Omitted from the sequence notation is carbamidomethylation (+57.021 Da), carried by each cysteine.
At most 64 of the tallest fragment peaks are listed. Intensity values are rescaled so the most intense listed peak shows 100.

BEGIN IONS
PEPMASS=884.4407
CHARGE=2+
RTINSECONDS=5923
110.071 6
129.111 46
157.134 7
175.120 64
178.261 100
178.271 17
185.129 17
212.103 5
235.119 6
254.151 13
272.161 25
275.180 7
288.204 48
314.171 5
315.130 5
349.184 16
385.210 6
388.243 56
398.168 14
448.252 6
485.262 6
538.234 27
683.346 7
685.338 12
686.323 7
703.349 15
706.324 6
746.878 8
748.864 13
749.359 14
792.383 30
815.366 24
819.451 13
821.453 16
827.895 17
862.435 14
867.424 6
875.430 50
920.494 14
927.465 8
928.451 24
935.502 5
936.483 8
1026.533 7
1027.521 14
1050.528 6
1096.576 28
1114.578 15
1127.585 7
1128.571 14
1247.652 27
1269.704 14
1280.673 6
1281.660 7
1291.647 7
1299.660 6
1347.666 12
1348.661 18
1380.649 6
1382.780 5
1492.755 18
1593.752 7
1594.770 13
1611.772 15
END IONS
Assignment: LASMGYTVLEAEN(+0.98)GRR [very high, 98%]
Elemental formula: C74H122N22O26S | Theoretical neutral mass: 1766.8621 Da | Precursor mass error: +2.7 ppm | Share of listed intensity explained: 49% | Bonds covered: 8 of 15 | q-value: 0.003 | Protein: Sensor protein FixL (fixL, Q2JYD8) | Position in protein: 523-538 | Species: Rhizobium etli | Order taken from the database: G5-L9, A11-N13, G14-R15
Fragment ions: a2 = 157.13 | y1 = 175.12 | b2 = 185.13 | b3-H2O = 254.15 | b3 = 272.16 | internal LEA = 314.17 | y3 = 388.24 | y4-H2O = 485.26 | y12++ = 683.35 | y6-H2O = 685.34 | y6-NH3 = 686.32 | y6 = 703.35 | b7-H2O = 706.32 | y13++ = 748.86 | y13++ isotope = 749.36 | y14++ = 792.38 | y7-NH3 = 815.37 | y15++ = 827.90 | p-H2O++ = 875.43 | y8-H2O = 927.47 | y8-NH3 = 928.45 | b9 = 936.48 | y9-H2O = 1026.53 | y9-NH3 = 1027.52 | y10-H2O = 1127.59 | y10-NH3 = 1128.57 | y11-NH3 = 1291.65 | y12-H2O = 1347.67 | y12-NH3 = 1348.66 | b13 = 1380.65 | b15 = 1593.75

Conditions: Organism: Rhizobium etli CFN 42. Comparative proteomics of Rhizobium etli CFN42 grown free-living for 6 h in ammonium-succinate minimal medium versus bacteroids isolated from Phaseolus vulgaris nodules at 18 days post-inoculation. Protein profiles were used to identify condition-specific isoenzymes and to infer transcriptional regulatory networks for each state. Sample conditions: strain: CFN42; material: bacteroids from root nodules; setting: symbiosis with Phaseolus vulgaris; time: 18 days post-inoculation. Protein digestion was performed with trypsin. Data were collected with HCD fragmentation on LTQ.